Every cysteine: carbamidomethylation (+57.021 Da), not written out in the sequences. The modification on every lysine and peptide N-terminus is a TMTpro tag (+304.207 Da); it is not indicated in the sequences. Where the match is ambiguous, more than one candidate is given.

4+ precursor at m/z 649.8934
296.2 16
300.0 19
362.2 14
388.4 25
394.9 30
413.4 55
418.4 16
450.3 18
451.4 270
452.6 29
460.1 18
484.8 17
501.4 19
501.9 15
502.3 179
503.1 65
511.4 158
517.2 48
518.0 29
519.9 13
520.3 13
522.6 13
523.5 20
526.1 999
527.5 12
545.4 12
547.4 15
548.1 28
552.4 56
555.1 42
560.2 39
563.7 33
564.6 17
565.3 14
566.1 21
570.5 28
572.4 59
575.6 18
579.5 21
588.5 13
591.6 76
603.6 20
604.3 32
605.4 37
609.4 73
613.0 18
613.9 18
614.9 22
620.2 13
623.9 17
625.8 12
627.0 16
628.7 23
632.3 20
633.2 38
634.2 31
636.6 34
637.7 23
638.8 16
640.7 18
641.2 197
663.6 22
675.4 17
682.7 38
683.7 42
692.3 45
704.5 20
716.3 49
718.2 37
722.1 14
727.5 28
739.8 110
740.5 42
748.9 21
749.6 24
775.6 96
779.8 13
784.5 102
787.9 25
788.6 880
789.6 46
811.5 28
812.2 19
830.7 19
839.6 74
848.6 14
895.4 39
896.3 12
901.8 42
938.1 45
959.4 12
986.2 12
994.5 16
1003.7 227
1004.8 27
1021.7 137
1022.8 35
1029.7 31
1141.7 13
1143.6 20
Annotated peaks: y1 = 451.4; y7-H2O²⁺ = 502.3; y7²⁺ = 511.4; y2 = 552.4; y3 = 609.4; y4-H2O = 704.5; y9-H2O²⁺ = 775.6; y9²⁺ = 784.5; b4 or b8²⁺ = 788.6; b5 = 901.8; b11²⁺ = 938.1; y7-H2O = 1003.7; y7-H2O iso1 = 1004.8; y7 = 1021.7; y7 iso1 = 1022.8; b6 = 1029.7
Ranking:
#1 LIEQLQNKPSDLGTK: firm
Theoretical neutral mass: 2595.5417 Da; Explained intensity: 41%; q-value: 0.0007; Protein match: Stress-induced-phosphoprotein 1 (Stip1, Q60864); Organism: Mus musculus; Precursor neutral mass: 2595.544 Da; Residues whose order the peaks leave open: L1-L5, N7-K8, P9-D11

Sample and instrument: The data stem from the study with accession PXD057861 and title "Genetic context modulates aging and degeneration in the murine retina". Source organism: Mus musculus. Conditions of this sample: material: retina; mixed conditions: nine mouse strains at 4, 12 and 18 months, both sexes, plus pooled carrier channel. The proteins were cleaved with trypsin. Instrument: Orbitrap Eclipse (fragmentation by CID). Fragment m/z values are accurate only to about 0.5.